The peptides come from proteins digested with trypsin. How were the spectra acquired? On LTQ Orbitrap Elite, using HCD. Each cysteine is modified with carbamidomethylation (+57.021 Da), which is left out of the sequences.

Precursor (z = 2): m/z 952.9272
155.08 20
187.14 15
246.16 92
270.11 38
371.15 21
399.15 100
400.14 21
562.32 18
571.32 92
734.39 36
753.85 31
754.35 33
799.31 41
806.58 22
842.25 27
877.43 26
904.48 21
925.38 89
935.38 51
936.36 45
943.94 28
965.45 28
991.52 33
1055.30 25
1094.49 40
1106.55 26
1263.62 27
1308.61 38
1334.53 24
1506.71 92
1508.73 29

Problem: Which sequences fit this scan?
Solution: PGDEPTSDDSGLYPLDAR
Chance of being right: 0.99

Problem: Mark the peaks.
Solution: b2 = 155.08; y2 = 246.16; b3 = 270.11; a4 = 371.15; b4 = 399.15; y5 = 571.32; y6 = 734.39; y14++ = 753.85; y14++ 13C = 754.35; b8 = 799.31; y8 = 904.48; precursor-H2O++ = 943.94; y9 = 991.52; y10 = 1106.55; y12 = 1308.61; b13 = 1334.53; y14 = 1506.71

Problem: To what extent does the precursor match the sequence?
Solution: Theoretical m/z 952.9291; mass error -2.0 ppm.

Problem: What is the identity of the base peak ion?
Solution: m/z 399.15 corresponds to b4, i.e. the first 4 residues (PGDE), charge 1+.

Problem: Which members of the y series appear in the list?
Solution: y2, y5, y6, y8, y9, y10, y12 and y14.